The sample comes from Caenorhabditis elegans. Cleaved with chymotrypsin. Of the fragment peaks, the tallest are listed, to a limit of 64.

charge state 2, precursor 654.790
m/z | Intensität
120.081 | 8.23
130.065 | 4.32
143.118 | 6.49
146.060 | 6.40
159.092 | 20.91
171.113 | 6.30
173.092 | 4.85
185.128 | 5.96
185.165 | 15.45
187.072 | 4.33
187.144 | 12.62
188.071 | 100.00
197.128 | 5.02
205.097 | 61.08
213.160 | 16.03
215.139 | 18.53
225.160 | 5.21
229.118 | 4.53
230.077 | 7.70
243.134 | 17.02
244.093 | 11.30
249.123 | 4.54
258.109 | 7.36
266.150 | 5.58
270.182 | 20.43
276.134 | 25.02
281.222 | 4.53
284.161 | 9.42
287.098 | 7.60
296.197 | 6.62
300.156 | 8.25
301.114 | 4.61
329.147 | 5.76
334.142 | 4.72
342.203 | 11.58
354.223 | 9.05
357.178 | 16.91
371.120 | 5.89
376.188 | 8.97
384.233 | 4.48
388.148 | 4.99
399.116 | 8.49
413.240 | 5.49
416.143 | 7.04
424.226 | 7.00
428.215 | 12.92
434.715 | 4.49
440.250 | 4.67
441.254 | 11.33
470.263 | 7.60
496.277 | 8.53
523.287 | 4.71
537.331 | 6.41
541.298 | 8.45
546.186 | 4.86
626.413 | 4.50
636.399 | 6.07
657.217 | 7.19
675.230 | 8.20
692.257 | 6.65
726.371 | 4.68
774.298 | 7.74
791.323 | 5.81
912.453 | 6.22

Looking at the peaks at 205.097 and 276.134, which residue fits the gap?
Peak-to-peak difference 71.037; matches alanine (A), residue mass 71.037.

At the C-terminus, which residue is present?
W (tryptophan).

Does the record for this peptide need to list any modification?
No, there is none to report.

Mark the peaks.
120.081 [immonium F], 159.092 [immonium W], 205.097 [y(1)], 230.077 [b(2)], 276.134 [y(2)], 287.098 [b(3)], 301.114 [NGE internal], 334.142 [GEF internal], 342.203 [EVI internal], 376.188 [FEV internal], 388.148 [a(4)], 399.116 [b(4)-NH3], 413.240 [VIEA internal], 416.143 [b(4)], 546.186 [b(5)-NH3], 675.230 [b(6)-NH3], 692.257 [b(6)], 774.298 [b(7)-NH3], 791.323 [b(7)]

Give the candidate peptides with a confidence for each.
DNGEFEVIEAW
Posterior probability: 0.98

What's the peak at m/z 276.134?
The ion y(2) accounts for m/z 276.134: the last 2 residues (AW), charge 1+.

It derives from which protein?
Glutamate dehydrogenase (gdh-1, Q23621), residues 103 to 113.

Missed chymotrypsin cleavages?
1 in total, after F5.